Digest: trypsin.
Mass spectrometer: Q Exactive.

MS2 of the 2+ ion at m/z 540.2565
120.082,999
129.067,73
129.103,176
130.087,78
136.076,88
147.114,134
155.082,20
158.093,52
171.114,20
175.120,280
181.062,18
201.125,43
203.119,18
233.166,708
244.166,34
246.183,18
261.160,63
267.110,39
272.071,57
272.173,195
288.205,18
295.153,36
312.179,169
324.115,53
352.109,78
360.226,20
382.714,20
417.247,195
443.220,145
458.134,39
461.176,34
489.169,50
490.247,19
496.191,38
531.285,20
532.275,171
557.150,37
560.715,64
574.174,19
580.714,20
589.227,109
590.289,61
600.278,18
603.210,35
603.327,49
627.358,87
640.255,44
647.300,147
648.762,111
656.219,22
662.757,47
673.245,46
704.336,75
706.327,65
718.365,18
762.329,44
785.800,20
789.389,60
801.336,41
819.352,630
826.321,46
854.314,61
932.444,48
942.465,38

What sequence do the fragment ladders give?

The precursor, m/z 540.2565 with charge state 2+, has neutral mass 1078.498 Da.

y series read C-terminus first; origin at water plus a proton (19.018):
y1 147.114: +128.096 = K
y2 246.183: +99.069 = V
y3 360.226: +114.043 = N
y4 417.247: +57.021 = G
y5 532.275: +115.028 = perhaps D
y6 647.300: +115.025 = D
y7 762.329: +115.029 = D
y8 819.352: +57.023 = G
y9 932.444: +113.092 = L/I
Going from the last y ion to the whole peptide (MH+): 147.06 = F

Partial sequence: FLGDD{115.028}GNVK. L stands for leucine or isoleucine, which have the same mass.

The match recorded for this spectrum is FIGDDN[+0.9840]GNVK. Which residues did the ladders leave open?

115.028: N[+0.9840], 115.027 by calculation
Peptide mass: 1078.493 Da (calculated).

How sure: 0.99
Explained peaks:
120.082,imm(F)
129.103,y1-18
130.087,y1-17
147.114,y1
171.114,int IG
233.166,a2
246.183,y2
261.160,b2
360.226,y3
417.247,y4
532.275,y5
647.300,y6
762.329,y7
801.336,y8-18
819.352,y8
932.444,y9